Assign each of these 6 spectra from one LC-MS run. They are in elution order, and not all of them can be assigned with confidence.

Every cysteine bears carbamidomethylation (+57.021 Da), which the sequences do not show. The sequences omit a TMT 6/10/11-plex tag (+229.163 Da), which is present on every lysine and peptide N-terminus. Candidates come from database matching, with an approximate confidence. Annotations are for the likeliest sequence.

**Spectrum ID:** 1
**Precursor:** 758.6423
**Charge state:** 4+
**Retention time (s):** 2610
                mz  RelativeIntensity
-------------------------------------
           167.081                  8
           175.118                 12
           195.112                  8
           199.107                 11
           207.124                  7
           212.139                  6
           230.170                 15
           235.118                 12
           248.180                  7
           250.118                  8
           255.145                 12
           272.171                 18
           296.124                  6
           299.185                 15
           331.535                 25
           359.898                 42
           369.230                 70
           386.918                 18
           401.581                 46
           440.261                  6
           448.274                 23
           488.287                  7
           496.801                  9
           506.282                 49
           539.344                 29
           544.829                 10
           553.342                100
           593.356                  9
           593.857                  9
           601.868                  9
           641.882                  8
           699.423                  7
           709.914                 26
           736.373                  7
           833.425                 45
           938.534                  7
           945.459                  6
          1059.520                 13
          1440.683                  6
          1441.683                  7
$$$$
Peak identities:
| m/z | ion |
|---|---|
| 553.34 | b8++ |
| 369.23 | b8+++ |
| 506.28 | y4 |
| 401.58 | b9+++ |
| 833.43 | y7 |
| 331.54 | b7+++ |
| 448.27 | b6++ |
| 272.17 | y2 |
| 230.17 | tag ion |
| 299.19 | b6+++ |
| 1059.52 | y9 |
| 235.12 | int. PH |
| 175.12 | y1 |
| 255.15 | y2-NH3 |
| 199.11 | int. PT |
| 544.83 | b8-NH3++ |
| 593.86 | b9-NH3++ isotope |
| 601.87 | b9++ |
| 593.36 | b9-NH3++ |
| 496.80 | b7++ |
| 641.88 | b10-NH3++ |
| 195.11 | int. PP |
| 736.37 | y6 |
| 207.12 | int. PH-CO |
| 488.29 | b7-NH3++ |
| 1441.68 | y13-H3PO4 isotope |
| 1440.68 | y13-H3PO4 |
Proposed sequence: RRPGAQPLPPPPPSQS(ph)PEPTEPHPR [70%] or RRPGAQPLPPPPPS(ph)QSPEPTEPHPR [20%]

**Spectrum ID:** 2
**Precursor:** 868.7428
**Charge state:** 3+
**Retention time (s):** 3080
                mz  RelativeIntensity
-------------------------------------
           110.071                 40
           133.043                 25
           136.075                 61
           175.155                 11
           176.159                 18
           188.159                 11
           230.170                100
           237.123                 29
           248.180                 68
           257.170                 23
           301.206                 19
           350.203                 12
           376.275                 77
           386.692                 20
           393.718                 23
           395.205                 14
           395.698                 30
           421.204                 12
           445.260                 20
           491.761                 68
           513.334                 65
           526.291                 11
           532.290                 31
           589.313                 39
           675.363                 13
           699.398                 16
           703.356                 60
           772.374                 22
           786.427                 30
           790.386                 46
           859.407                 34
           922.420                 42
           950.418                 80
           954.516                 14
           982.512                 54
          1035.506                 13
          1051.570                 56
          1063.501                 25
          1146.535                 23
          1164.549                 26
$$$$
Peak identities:
| m/z | ion |
|---|---|
| 230.17 | tag ion |
| 950.42 | b8 |
| 376.28 | y1 |
| 513.33 | y2 |
| 136.08 | imm Y |
| 703.36 | b6 |
| 1051.57 | y8-H3PO4 |
| 790.39 | b7 |
| 922.42 | a8 |
| 110.07 | imm H |
| 589.31 | b5 |
| 532.29 | b4 |
| 786.43 | y5 |
| 1164.55 | b10 |
| 133.04 | imm C(cam) |
| 1063.50 | b9 |
| 393.72 | y5++ |
| 257.17 | y2++ |
| 1146.54 | b10-H2O |
| 772.37 | b7-H2O |
| 445.26 | b3 |
| 301.21 | b1 |
| 699.40 | y4 |
| 954.52 | y7-H3PO4 |
| 1035.51 | a9 |
| 675.36 | a6 |
| 350.20 | y4++ |
| 526.29 | y8-H3PO4++ |
Proposed sequence: AGSSGNSCITYQPS(ph)VSGEHK [95%]

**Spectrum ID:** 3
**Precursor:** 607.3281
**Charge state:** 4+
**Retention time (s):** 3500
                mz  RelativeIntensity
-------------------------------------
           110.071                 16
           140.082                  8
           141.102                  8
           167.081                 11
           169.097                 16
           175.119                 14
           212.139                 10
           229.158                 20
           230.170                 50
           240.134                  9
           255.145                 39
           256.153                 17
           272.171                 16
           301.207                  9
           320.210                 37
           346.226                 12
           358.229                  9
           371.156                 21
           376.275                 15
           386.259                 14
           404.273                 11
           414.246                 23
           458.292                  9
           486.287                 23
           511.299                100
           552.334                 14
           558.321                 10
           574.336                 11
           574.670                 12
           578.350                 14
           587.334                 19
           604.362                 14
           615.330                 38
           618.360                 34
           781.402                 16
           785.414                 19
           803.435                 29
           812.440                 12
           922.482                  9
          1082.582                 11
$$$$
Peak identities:
| m/z | ion |
|---|---|
| 511.30 | y5 |
| 230.17 | tag ion |
| 255.15 | y2-NH3 |
| 615.33 | b4 |
| 618.36 | b8-H3PO4++ |
| 803.44 | b12-H3PO4++ |
| 486.29 | b3 |
| 414.25 | y4 |
| 371.16 | int. PGTD |
| 587.33 | a4 |
| 256.15 | y5++ |
| 169.10 | int. PA |
| 272.17 | y2 |
| 781.40 | b6-H3PO4 |
| 175.12 | y1 |
| 358.23 | b2 |
| 301.21 | b1 |
| 458.29 | a3 |
| 240.13 | int. PAA |
| 141.10 | int. PA-CO |
Proposed sequence: AGQEPS(ph)PKPGTDVIPAAPR [95%]
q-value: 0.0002

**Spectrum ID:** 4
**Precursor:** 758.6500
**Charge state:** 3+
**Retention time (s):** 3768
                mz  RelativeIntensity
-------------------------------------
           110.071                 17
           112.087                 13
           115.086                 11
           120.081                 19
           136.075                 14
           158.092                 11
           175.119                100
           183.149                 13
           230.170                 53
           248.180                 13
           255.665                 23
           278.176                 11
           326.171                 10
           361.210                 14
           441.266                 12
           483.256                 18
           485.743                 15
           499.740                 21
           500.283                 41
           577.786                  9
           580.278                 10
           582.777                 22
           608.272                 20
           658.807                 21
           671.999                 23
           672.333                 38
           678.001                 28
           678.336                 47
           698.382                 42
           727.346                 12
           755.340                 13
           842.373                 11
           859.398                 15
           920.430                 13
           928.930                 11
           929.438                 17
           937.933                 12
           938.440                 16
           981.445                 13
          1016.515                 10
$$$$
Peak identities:
| m/z | ion |
|---|---|
| 175.12 | y1 |
| 230.17 | tag ion |
| 698.38 | y6 |
| 500.28 | y4 |
| 582.78 | b8-H3PO4++ |
| 499.74 | b6++ |
| 608.27 | b3 |
| 120.08 | imm F |
| 483.26 | y4-NH3 |
| 361.21 | b1 |
| 755.34 | b4 |
| 112.09 | imm R-NH3 |
| 981.45 | b6-NH3 |
| 727.35 | a4 |
| 158.09 | y1-NH3 |
| 842.37 | b5 |
| 326.17 | int. PLD |
| 580.28 | a3 |
Proposed sequence: MSCFSRPS(ph)M(ox)S(ph)PTPLDR [98%]

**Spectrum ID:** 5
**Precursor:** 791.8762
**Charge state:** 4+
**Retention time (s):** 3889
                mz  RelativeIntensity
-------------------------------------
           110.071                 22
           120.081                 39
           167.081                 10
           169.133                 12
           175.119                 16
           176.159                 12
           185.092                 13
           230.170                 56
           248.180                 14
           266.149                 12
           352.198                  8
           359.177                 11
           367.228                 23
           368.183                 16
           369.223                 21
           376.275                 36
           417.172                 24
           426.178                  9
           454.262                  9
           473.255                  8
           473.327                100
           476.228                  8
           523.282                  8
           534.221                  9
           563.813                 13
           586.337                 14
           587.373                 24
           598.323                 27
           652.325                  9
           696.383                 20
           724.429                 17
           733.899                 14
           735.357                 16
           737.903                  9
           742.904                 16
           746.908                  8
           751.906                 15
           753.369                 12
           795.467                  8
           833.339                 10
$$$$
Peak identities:
| m/z | ion |
|---|---|
| 473.33 | y2 |
| 230.17 | tag ion |
| 120.08 | imm F |
| 376.28 | y1 |
| 598.32 | y9-H3PO4++ |
| 417.17 | b5-H2O++ |
| 587.37 | y3 |
| 367.23 | b1 |
| 110.07 | imm H |
| 696.38 | y11-H3PO4++ |
| 724.43 | y4 |
| 185.09 | int. PS |
| 563.81 | y8++ |
| 753.37 | b5-H3PO4 |
| 167.08 | int. PS-H2O |
| 833.34 | b5-H2O |
| 426.18 | b5++ |
| 534.22 | b7-H2O++ |
| 652.33 | b4-H3PO4 |
| 454.26 | b2 |
| 746.91 | y12-H3PO4++ |
| 523.28 | b3-H3PO4 |
| 795.47 | y5 |
Proposed sequence: HSS(ph)ETFSSTTTVTPVS(ph)PSFAHNPK [80%] or HS(ph)SETFSSTTTVTPVS(ph)PSFAHNPK [5%] or HSSET(ph)FSSTTTVTPVS(ph)PSFAHNPK [5%]

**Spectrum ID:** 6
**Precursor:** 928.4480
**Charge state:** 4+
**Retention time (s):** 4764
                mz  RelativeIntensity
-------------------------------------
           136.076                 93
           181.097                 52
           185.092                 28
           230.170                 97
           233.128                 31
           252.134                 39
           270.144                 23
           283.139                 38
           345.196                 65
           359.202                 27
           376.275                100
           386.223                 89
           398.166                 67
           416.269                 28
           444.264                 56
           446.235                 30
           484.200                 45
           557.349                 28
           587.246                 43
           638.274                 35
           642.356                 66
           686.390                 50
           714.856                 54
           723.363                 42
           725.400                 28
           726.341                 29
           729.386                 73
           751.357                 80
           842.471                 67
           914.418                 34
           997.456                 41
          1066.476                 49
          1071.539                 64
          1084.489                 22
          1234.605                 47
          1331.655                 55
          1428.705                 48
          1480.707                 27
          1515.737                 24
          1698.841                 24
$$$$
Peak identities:
| m/z | ion |
|---|---|
| 230.17 | tag ion |
| 136.08 | imm Y |
| 386.22 | b2-H3PO4 |
| 751.36 | b5 |
| 729.39 | y7 |
| 842.47 | y8 |
| 398.17 | int. PGQD |
| 642.36 | y6 |
| 1071.54 | y11 |
| 1331.66 | y13 |
| 714.86 | y14++ |
| 1428.71 | y14 |
| 1234.61 | y12 |
| 484.20 | b2 |
| 587.25 | int. PPYGGD |
| 723.36 | a5 |
| 997.46 | b7-H2O |
| 252.13 | int. PTA-H2O |
| 283.14 | int. PGQ |
| 638.27 | b4 |
| 914.42 | b6 |
| 446.24 | y4 |
| 185.09 | int. SP |
| 1480.71 | y29++ |
| 359.20 | y3 |
| 1515.74 | y15 |
| 270.14 | int. PTA |
| 1084.49 | b8-H2O |
Proposed sequence: SS(ph)PGLYTSPGQDSLQPTAVSPPYGGDISPVSPSR [70%] or S(ph)SPGLYTSPGQDSLQPTAVSPPYGGDISPVSPSR [15%]

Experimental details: The analysed material came from Homo sapiens. The sample: material: biliary tract cancer cells; strain: KKU-100; time: 30 min; extract: Fe(III)-IMAC phosphopeptide enrichment. The protein sample was treated with trypsin for digestion. Acquired on Q Exactive.